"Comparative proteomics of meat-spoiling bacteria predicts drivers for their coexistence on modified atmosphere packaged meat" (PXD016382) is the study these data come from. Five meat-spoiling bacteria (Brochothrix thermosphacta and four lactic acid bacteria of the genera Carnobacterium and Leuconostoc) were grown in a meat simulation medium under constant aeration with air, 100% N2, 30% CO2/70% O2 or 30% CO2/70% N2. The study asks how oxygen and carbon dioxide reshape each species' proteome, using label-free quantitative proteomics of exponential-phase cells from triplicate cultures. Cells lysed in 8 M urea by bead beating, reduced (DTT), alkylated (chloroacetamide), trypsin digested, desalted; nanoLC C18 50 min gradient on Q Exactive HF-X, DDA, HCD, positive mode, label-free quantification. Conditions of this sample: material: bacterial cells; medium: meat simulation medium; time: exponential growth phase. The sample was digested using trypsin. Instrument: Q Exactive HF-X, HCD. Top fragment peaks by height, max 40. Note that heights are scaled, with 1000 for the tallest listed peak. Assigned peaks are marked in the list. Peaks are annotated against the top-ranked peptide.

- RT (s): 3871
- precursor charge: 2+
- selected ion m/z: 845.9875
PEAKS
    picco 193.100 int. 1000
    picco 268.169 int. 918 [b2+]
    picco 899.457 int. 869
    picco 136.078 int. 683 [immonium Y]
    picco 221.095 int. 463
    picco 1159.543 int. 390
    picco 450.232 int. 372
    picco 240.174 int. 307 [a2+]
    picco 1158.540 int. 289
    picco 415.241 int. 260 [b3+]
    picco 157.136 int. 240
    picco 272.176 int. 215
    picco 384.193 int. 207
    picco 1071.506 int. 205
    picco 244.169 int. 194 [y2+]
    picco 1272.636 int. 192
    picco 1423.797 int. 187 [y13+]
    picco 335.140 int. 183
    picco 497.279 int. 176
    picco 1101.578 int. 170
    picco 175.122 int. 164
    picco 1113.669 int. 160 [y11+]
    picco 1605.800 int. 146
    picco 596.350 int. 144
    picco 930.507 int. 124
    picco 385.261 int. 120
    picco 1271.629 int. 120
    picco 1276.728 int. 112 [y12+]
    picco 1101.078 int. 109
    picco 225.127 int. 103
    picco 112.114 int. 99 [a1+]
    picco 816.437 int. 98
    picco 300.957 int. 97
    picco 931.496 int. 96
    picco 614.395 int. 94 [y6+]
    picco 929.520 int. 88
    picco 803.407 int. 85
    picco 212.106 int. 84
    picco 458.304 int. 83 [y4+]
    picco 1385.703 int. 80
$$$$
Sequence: (+26)-IQFYGTEVIGVTLPK (40%)
Observed mass: 1689.960 Da